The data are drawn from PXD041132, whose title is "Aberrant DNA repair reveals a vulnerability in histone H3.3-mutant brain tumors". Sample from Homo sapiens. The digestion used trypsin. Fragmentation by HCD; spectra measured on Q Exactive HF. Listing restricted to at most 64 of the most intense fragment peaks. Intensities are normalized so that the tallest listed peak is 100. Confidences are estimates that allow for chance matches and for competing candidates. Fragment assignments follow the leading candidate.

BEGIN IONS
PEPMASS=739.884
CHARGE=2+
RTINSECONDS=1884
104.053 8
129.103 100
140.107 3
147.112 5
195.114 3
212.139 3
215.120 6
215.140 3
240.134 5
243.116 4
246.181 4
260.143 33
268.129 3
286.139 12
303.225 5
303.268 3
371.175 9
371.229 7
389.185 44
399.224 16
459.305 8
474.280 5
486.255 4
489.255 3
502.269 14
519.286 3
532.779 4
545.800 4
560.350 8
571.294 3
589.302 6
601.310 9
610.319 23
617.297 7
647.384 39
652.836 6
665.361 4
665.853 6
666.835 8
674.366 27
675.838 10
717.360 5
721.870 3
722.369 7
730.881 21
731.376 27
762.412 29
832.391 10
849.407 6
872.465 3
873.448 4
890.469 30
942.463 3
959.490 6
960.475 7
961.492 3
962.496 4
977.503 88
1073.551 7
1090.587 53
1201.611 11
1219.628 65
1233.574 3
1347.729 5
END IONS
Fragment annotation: y1-H2O at 129.103 | y9 at 977.503 | y11 at 1219.628 | y10 at 1090.587 | b3 at 389.185 | y6 at 647.384 | b2 at 260.143 | y8 at 890.469 | y7 at 762.412 | parent-NH3 2+ at 731.376 | y12 2+ at 674.366 | y11 2+ at 610.319 | parent-H2O 2+ at 730.881 | b4 at 502.269 | y11-H2O at 1201.611 | b7 at 832.391 | b3-H2O at 371.175 | y11-H2O 2+ at 601.310 | imm(M) at 104.053 | y5 at 560.350 | b12 2+ at 666.835 | y4 at 459.305 | y9-NH3 at 960.475 | b11 2+ at 617.297 | internal KEL at 371.229 | y10-NH3 at 1073.551 | y9-H2O at 959.490 | y12-NH3 2+ at 665.853 | b5 at 589.302 | y1 at 147.112 | y12 at 1347.729 | b6 at 717.360 | b2-NH3 at 243.116 | y10 2+ at 545.800 | y12-H2O 2+ at 665.361 | y2 at 246.181 | y8-NH3 at 873.448 | y9 2+ at 489.255 | y8-H2O at 872.465 | b5-H2O at 571.294
Best hit: MKELSQDSTGRVK
Conf.: 99%
Runners-up: -
Modifications: none
Calculated mass: 1477.7559 Da
Source protein: Spermine synthase (SMS, P52788)
Position in protein: 97-109
Species: Homo sapiens
Neutral mass: 1477.753 Da